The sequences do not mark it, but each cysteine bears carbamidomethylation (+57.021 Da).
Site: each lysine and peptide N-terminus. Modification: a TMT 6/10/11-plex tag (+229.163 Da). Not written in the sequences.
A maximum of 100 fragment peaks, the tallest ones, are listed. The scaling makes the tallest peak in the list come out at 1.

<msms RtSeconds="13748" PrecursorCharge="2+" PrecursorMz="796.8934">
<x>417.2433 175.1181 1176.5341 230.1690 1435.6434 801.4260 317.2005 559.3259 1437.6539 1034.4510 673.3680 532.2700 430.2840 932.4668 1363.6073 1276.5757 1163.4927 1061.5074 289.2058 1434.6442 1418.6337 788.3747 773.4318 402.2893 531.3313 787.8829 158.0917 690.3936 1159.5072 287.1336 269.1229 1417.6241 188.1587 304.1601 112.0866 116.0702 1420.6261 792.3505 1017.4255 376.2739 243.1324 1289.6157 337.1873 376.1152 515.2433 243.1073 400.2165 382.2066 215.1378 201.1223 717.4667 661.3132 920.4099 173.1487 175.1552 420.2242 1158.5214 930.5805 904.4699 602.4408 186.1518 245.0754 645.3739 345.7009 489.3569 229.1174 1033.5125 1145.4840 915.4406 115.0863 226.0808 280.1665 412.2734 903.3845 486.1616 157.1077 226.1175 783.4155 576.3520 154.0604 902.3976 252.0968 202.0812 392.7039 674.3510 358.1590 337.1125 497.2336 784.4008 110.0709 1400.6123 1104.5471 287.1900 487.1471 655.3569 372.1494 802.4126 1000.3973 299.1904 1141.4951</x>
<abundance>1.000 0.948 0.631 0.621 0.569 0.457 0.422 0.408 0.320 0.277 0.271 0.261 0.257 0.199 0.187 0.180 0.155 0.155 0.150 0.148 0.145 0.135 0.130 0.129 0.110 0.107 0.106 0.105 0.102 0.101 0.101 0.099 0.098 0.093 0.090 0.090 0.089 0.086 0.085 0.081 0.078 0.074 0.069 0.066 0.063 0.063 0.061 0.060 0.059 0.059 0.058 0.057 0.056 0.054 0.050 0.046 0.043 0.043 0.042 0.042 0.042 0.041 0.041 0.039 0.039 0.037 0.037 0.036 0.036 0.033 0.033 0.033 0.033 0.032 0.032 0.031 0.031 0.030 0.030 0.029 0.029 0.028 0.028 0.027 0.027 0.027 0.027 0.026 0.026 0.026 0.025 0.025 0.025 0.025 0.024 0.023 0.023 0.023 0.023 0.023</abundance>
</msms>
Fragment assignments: 175.12 y(1), 304.16 y(2), 417.24 y(3), 532.27 y(4), 661.31 y(5), 792.35 y(6), 920.41 y(7), 1034.45 y(8), 1163.49 y(9), 1276.58 y(10), 317.20 b(1), 430.28 b(2), 559.33 b(3), 673.37 b(4), 801.43 b(5), 932.47 b(6), 1061.51 b(7), 1176.53 b(8), 1289.62 b(9), 157.11 y(1)-18, 158.09 y(1)-17, 287.13 y(2)-17, 400.22 y(3)-17, 515.24 y(4)-17, 902.40 y(7)-18, 903.38 y(7)-17, 1017.43 y(8)-17, 1145.48 y(9)-18, 412.27 b(2)-18, 655.36 b(4)-18, 783.42 b(5)-18, 784.40 b(5)-17, 915.44 b(6)-17, 1158.52 b(8)-18, 1159.51 b(8)-17, 289.21 a(1), 402.29 a(2), 531.33 a(3), 645.37 a(4), 773.43 a(5), 904.47 a(6), 1033.51 a(7), 787.88 parent-18^2, 788.37 parent-17^2, 201.12 internal-DL-28, 215.14 internal-LE-28, 229.12 internal-DL, 243.11 internal-NQ, 243.13 internal-LE, 245.08 internal-ED, 358.16 internal-EDL, 372.15 internal-ENQ, 376.12 internal-MED, 112.09 R-17 immonium, 230.17 intact tag
Peptide: SLENQMEDLER [99%]
PTMs: only the fixed ones
Precursor mass error: +0.5 ppm
Explained intensity: 74%
From protein: Uncharacterized protein (CHLRE_17g721250v5, A0A2K3CQB1)
Organism: Chlamydomonas reinhardtii
Neutral mass: 1591.772 Da

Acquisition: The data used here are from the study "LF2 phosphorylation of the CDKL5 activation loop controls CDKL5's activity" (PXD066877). Species sampled: Chlamydomonas reinhardtii. Experimental condition: method: TMT 6-plex, Q Exactive Plus. Proteins were proteolysed with trypsin. Ions fragmented via HCD.